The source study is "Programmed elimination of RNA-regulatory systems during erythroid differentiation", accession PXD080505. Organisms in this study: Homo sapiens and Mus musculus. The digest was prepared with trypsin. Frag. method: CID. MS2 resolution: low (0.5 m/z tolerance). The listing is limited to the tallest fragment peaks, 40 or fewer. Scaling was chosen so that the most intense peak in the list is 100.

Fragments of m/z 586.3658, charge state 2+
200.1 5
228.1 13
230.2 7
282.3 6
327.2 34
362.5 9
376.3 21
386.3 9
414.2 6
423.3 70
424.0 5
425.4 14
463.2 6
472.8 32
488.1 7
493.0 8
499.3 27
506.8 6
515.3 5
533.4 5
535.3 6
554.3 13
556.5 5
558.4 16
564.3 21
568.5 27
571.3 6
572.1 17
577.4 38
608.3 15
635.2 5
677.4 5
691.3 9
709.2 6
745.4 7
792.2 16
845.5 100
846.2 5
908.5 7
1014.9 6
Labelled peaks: a2 200.1 | b2 228.1 | b3 327.2 | y1 376.3 | y6-H2O 2+ 414.2 | y6 2+ 423.3 | y2 463.2 | y7 2+ 472.8 | y3 564.3 | parent-H2O 2+ 577.4 | b6 608.3 | y4 677.4 | b7-H2O 691.3 | y6 845.5
Sequence: NIVPALTSK[TMT6plex] (confident, 99%)
Modified residues: a TMT 6/10/11-plex tag on K9
Formula: C50[13C]4H95N12[15N]O15
Mass error: -0.4 ppm
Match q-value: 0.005
Protein's organism: Mus musculus
Order taken from the database: N1-I2, P4-A5